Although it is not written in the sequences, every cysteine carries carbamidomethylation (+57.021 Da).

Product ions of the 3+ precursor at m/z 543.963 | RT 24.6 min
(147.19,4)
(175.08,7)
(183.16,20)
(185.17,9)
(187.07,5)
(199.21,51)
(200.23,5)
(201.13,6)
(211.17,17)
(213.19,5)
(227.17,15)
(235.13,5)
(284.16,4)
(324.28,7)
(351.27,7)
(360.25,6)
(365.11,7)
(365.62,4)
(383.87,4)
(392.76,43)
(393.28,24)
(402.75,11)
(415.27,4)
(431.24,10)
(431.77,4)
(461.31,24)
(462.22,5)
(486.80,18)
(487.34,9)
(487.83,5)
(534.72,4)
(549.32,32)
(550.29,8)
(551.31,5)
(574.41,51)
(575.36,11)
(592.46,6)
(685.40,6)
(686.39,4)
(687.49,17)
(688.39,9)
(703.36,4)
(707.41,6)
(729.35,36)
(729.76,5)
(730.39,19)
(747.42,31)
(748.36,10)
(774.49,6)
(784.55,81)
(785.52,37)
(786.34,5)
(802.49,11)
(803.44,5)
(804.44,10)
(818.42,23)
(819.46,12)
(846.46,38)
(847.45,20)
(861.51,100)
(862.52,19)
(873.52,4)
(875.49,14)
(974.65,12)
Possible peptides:
* NRYDPTVPLLTGQR | 99%
Modified residues: none | Chemical formula: C71H116N22O22 | Monoisotopic mass: 1628.8635 Da | Explained intensity: 46% | Bonds covered: 8 of 13 | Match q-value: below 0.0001 | From protein: A-type ATP synthase subunit A (atpA, A9A2R0) | Position in protein: 203-216 | Stretches of unproven order: N1-D4, P5-T6, G12-Q13
Ion assignments: 175.08 -> y1; 360.25 -> y3; 392.76 -> y7++; 461.31 -> y4; 462.22 -> y4 iso1; 549.32 -> b4; 550.29 -> b4 iso1; 574.41 -> y5; 575.36 -> y5 iso1; 687.49 -> y6; 688.39 -> y6 iso1; 729.35 -> b6-H2O; 747.42 -> b6; 748.36 -> b6 iso1; 784.55 -> y7; 785.52 -> y7 iso1; 846.46 -> b7; 847.45 -> b7 iso1

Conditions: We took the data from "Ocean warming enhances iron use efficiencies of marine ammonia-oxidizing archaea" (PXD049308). Species sampled: Nitrosopumilus maritimus SCM1. Proteins were cut into peptides with trypsin. Instrument of acquisition: Orbitrap Fusion. Fragment tolerance: 0.5 m/z.